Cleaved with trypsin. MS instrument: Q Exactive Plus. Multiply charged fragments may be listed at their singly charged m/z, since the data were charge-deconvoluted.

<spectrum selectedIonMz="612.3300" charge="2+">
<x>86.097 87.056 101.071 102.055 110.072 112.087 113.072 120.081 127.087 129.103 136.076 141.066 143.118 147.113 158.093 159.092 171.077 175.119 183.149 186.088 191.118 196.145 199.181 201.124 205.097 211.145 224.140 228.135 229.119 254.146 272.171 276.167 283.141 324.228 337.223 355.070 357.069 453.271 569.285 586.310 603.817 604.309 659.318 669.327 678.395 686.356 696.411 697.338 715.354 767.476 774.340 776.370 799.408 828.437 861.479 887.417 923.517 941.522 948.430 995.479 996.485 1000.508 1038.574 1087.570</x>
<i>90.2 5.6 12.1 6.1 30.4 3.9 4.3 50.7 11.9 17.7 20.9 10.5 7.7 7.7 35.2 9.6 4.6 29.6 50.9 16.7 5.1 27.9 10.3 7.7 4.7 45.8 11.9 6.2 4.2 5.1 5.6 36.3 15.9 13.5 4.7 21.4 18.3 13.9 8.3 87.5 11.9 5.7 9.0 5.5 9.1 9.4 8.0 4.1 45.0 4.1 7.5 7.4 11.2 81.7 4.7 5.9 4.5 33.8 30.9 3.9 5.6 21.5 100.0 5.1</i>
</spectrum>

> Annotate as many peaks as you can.
175.119 (y1 +R), 586.310 (y4 +PWQ), 715.354 (y5 +E), 828.437 (y6 +L), 941.522 (y7 +L), 1038.574 (y8 +P), 186.088 (b2 +NA), 283.141 (b3 +P), 569.285 (y4-NH3), 697.338 (y5-H2O), 923.517 (y7-H2O), 87.056 (a1), 158.093 (a2), 603.817 (p-NH3++), 183.149 (internal PL-CO), 211.145 (internal PL), 324.228 (internal PLL), 453.271 (internal PLLE), 86.097 (immonium L/I), 101.071 (immonium Q), 102.055 (immonium E), 112.087 (immonium R-NH3), 159.092 (immonium W)

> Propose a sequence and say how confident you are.
NAPLLEPWQR - 0.99

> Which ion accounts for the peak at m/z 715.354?
What appears at m/z 715.354 is y5, namely the last 5 residues (EPWQR), charge 1+.

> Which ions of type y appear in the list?
y1, y4, y5, y6, y7 and y8.

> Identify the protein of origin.
Protein YcgB (ycgB, A0A144HUS3), residues 250 to 259; number of other genes with the same peptide: 8.

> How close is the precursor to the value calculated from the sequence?
The expected m/z is 612.3302, making the error -0.3 ppm.